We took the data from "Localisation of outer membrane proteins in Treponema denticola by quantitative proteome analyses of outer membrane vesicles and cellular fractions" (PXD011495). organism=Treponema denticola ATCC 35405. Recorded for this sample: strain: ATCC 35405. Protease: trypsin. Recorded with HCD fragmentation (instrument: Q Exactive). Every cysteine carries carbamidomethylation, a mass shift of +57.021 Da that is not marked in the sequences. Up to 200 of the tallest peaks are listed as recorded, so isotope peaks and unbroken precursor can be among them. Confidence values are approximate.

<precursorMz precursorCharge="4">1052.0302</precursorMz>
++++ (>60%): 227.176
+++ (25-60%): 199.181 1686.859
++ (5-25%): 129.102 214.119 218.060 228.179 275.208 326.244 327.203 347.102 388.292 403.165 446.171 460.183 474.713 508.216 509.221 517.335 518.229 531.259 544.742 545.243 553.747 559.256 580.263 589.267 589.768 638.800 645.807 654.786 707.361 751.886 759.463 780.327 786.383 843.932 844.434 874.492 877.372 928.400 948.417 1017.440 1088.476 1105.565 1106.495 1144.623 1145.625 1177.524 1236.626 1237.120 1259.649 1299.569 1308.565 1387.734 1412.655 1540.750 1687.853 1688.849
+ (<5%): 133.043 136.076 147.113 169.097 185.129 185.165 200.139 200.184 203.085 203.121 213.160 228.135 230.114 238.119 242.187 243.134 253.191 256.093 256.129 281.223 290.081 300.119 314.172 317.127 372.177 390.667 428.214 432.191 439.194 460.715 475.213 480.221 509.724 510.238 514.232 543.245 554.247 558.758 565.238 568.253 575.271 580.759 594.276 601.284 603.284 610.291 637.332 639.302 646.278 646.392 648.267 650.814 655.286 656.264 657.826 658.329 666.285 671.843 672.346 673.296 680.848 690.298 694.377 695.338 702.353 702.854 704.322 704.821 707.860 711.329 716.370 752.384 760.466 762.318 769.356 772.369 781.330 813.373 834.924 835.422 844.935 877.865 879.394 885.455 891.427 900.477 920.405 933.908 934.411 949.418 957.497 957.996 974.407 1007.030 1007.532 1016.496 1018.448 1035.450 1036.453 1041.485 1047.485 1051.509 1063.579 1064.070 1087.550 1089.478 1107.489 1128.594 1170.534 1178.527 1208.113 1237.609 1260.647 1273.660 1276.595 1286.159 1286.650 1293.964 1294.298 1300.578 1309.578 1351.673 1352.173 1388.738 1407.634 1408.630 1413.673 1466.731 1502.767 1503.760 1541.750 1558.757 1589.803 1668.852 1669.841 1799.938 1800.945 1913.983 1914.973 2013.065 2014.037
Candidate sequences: {"ILVPDSAHGTNPASAAMVGCEIVNIPSDKDGNVDIEELKK at M+1": 0.99}
Modified residues: only the fixed ones; Formula: C179H295N49O63S2; Theoretical neutral mass: 4203.0828 Da; Bond coverage: 26 of 39; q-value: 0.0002; From protein: Probable glycine dehydrogenase (decarboxylating) subunit 2 (gcvPB, P62031); Precursor neutral mass: 4204.092 Da (M+1 peak)
Fragment assignments: 147.113 y1+, 275.208 y2+, 388.292 y3+, 517.335 y4+, 759.463 y6+, 874.492 y7+, 1144.623 y10+, 1259.649 y11+, 1387.734 y12+, 694.377 y12++, 1589.803 y14+, 1686.859 y15+, 843.932 y15++, 1799.938 y16+, 900.477 y16++, 1913.983 y17+, 957.497 y17++, 2013.065 y18+, 1007.030 y18++, 1063.579 y19++, 1208.113 y21++, 1236.626 y22++, 1286.159 y23++, 227.176 b2+, 326.244 b3+, 1105.565 b11+, 1273.660 b13+, 637.332 b13++, 680.848 b14++, 716.370 b15++, 1502.767 b16+, 751.886 b16++, 1351.673 b27++, 129.102 y1-H2O+, 1668.852 y15-H2O+, 834.924 y15-H2O++, 1087.550 b11-H2O+, 671.843 b14-H2O++, 707.361 b15-H2O++, 199.181 a2+, 169.097 int PA, 185.165 int LV-CO, 200.139 int NI-CO, 203.085 int AM, 213.160 int LV, 214.119 int VN, 218.060 int GC, 228.135 int NI, 230.114 int ASA, 238.119 int PAS-H2O, 242.187 int LK, 243.134 int EI, 256.129 int PAS, 290.081 int CE, 300.119 int PDS, 317.127 int VGC, 327.203 int IVN, 347.102 int GCE, 372.177 int IEE, 403.165 int CEI, 428.214 int PSDK, 446.171 int VGCE, 460.183 int GCEI, 508.216 int PDSAH, 543.245 int PSDKD, 565.238 int PDSAHG, 133.043 imm. C(cam), 200.184 a2+ isotope, 228.179 b2+ isotope, 509.221 int PDSAH isotope, 672.346 b14-H2O++ isotope, 707.860 b15-H2O++ isotope, 752.384 b16++ isotope, 760.466 y6+ isotope, 835.422 y15-H2O++ isotope, 844.434 y15++ isotope, 844.935 y15++ 2nd isotope, 957.996 y17++ isotope, 1007.532 y18++ isotope, 1145.625 y10+ isotope, 1237.120 y22++ isotope, 1260.647 y11+ isotope, 1352.173 b27++ isotope, 1388.738 y12+ isotope, 1503.760 b16+ isotope, 1669.841 y15-H2O+ isotope, 1687.853 y15+ isotope, 1688.849 y15+ 2nd isotope, 1800.945 y16+ isotope, 1914.973 y17+ isotope